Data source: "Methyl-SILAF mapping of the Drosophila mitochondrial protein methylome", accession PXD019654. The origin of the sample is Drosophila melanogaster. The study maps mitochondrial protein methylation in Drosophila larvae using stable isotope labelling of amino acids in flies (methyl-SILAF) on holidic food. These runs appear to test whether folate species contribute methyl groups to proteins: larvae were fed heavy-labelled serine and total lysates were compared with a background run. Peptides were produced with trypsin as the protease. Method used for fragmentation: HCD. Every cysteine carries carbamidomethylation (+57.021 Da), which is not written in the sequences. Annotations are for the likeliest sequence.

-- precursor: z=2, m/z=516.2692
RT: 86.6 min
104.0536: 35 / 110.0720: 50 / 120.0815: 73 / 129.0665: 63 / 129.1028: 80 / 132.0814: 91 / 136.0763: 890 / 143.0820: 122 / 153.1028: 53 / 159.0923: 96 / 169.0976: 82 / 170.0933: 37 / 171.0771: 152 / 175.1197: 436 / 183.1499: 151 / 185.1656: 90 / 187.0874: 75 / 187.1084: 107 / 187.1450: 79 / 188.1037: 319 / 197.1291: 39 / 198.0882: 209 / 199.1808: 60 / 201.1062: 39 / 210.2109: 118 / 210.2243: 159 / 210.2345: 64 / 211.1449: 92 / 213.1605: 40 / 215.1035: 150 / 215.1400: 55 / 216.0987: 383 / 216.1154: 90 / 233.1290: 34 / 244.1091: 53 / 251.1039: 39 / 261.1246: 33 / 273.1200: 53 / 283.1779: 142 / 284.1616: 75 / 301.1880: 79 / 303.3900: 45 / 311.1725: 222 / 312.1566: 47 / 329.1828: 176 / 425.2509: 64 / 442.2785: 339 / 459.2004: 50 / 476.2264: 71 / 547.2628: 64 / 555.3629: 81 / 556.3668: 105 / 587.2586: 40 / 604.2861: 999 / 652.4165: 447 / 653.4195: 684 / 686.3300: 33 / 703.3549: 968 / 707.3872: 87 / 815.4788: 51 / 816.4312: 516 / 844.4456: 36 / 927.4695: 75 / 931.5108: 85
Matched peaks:
| m/z | ion |
|---|---|
| 175.12 | y1 |
| 476.23 | y3 |
| 547.26 | y4 |
| 604.29 | y5 |
| 703.35 | y6 |
| 816.43 | y7 |
| 216.10 | b2 |
| 329.18 | b3 |
| 273.12 | y2-NH3 |
| 459.20 | y3-NH3 |
| 587.26 | y5-NH3 |
| 686.33 | y6-NH3 |
| 198.09 | b2-H2O |
| 311.17 | b3-H2O |
| 312.16 | b3-NH3 |
| 188.10 | a2 |
| 301.19 | a3 |
| 129.07 | GA internal |
| 185.17 | LV-CO internal |
| 187.15 | TL-CO internal |
| 197.13 | TL-H2O internal |
| 213.16 | LV internal |
| 215.14 | TL internal |
| 159.09 | Imm-W |
Interpretation: NTLVGAWDR
Conf.: 0.99
Calculated monoisotopic mass: 1030.5196 Da
Error: +4.1 ppm
Backbone bonds with an ion: 6 of 8
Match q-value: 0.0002
Peptide ends: one end was not made by the enzyme
Order not shown by the fragments: N1-T2, W7-D8